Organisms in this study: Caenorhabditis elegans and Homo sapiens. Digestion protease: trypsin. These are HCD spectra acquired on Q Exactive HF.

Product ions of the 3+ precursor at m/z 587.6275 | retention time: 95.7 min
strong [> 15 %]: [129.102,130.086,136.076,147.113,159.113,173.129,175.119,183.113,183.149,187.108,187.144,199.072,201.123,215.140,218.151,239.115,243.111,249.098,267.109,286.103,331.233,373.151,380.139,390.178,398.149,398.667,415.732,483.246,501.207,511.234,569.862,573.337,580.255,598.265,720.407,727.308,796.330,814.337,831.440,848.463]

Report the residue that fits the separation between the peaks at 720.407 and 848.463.
Gap: 128.056 | Match: glutamine (Q) | Residue mass: 128.059

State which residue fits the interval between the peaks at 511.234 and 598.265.
A gap of 87.031 fits serine (S), residue mass 87.032.

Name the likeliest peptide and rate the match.
HEMLSESVQFNQLAK
Confidence: very high

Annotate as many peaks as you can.
129.10 y1-H2O; 130.09 y1-NH3; 147.11 y1; 159.11 internal SV-CO; 187.11 internal SV; 201.12 y2-NH3; 218.15 y2; 239.12 a2; 243.11 internal NQ; 249.10 b2-H2O; 267.11 b2; 331.23 y3; 380.14 b3-H2O; 390.18 internal QFN; 398.15 b3; 398.67 b7-H2O 2+; 511.23 b4; 573.34 y5; 580.26 b5-H2O; 598.27 b5; 720.41 y6; 727.31 b6; 796.33 b7-H2O; 814.34 b7; 831.44 y7-NH3; 848.46 y7